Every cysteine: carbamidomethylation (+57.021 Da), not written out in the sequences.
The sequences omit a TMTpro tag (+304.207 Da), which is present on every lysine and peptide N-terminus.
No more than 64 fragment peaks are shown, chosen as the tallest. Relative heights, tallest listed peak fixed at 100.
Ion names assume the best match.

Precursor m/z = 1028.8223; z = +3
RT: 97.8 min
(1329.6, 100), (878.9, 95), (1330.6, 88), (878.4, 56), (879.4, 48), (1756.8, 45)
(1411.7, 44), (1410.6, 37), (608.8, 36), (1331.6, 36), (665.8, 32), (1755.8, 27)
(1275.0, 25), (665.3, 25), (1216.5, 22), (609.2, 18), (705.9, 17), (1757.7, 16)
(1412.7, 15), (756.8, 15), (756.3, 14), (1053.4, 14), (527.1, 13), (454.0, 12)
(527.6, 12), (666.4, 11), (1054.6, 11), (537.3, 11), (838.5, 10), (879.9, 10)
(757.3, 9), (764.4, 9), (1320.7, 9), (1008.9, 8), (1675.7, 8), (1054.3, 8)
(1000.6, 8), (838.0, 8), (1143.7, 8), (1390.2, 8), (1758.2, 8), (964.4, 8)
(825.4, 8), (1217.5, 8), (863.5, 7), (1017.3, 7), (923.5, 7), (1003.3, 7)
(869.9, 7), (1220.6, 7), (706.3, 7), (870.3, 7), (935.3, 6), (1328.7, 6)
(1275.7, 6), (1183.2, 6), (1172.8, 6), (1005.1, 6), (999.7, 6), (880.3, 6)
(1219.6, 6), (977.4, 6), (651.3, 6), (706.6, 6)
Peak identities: {"537.3": "y5", "764.4": "y7 +NI", "863.5": "y8 +V", "1410.6": "y13", "705.9": "y13^2", "756.8": "y14^2 +T", "1755.8": "y16 +PF", "878.4": "y16^2", "825.4": "b5", "1053.4": "b7 +VE", "1216.5": "b8 +Y", "608.8": "b8^2", "1329.6": "b9 +I", "665.3": "b9^2", "838.0": "b12^2 +PFT", "1275.0": "b20^2", "1054.3": "b7+i", "1217.5": "b8+i", "1330.6": "b9+i"}
Call: DGSCTVEYIPFTPGDYDVNITFGGR, 90%
Modified residues: only the fixed ones
Calculated monoisotopic mass: 3083.4507 Da
Explained intensity: 45%
Backbone bonds with an ion: 9 of 24
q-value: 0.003
Protein: Filamin-C (FLNC, Q14315)
Location: 1402-1426
Taxon: Homo sapiens

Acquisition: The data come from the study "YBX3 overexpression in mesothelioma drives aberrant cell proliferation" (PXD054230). Species of origin: Homo sapiens. The sample: material: cultured cells; mixed conditions: mesothelioma patient-derived cell lines 7T, 8T, 13T and healthy primary control cells. Peptides were produced with trypsin as the protease. Fragment spectra were generated by CID and measured on Orbitrap Fusion Lumos. MS2 resolution: low (0.5 m/z tolerance).